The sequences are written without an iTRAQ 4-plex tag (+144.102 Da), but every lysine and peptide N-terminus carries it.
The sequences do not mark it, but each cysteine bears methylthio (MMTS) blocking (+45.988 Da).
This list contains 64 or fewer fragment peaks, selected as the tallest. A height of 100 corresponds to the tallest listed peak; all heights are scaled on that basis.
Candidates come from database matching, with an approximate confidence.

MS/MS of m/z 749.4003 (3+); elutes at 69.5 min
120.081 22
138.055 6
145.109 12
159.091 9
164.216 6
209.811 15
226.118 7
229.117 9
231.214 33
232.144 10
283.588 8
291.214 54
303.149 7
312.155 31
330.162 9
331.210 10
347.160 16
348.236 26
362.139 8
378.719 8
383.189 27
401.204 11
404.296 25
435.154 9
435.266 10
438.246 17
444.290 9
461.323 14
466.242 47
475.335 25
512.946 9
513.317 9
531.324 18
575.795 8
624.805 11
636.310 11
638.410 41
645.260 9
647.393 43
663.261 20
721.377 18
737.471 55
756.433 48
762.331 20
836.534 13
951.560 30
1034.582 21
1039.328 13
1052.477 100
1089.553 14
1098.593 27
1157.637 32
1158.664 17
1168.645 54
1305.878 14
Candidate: SLVSPQIACPEGQVWIGK (almost certain)
Molecular formula: C95[13C]6H164N24[15N]2O27S2 | Calculated mass: 2245.1843 Da | Share of listed intensity explained: 27% | Backbone bonds with an ion: 9 of 17 | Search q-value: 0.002 | Organism: Triticum turgidum | Termini: one end was not made by the enzyme
Assigned peaks:
120.081 22 none
138.055 6 none
145.109 12 whole tag
159.091 9 imm(W)
164.216 6 none
209.811 15 none
226.118 7 none
229.117 9 none
231.214 33 none
232.144 10 b1
283.588 8 none
291.214 54 y1
303.149 7 none
312.155 31 none
330.162 9 none
331.210 10 y2-NH3
347.160 16 none
348.236 26 y2
362.139 8 none
378.719 8 none
383.189 27 none
401.204 11 none
404.296 25 none
435.154 9 none
435.266 10 none
438.246 17 none
444.290 9 b3
461.323 14 y3
466.242 47 none
475.335 25 none
512.946 9 none
513.317 9 b4-H2O
531.324 18 b4
575.795 8 none
624.805 11 none
636.310 11 none
638.410 41 none
645.260 9 none
647.393 43 y4
663.261 20 none
721.377 18 none
737.471 55 none
756.433 48 b6
762.331 20 none
836.534 13 none
951.560 30 none
1034.582 21 none
1039.328 13 none
1052.477 100 none
1089.553 14 b9
1098.593 27 none
1157.637 32 y9
1158.664 17 none
1168.645 54 none
1305.878 14 none

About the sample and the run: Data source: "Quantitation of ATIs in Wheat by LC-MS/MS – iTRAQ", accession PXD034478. The study's record names Triticum aestivum and Triticum turgidum subsp. durum. Sample details: material: wholemeal flour (grain); extract: total extractable protein (50% 1-propanol, Tris-HCl, DTT), tryptic peptides; itraq mix: control cultivar (114, 116) and ATI-silenced line (115, 117). Proteolytic enzyme: trypsin. What were the spectra measured on? Q Exactive HF.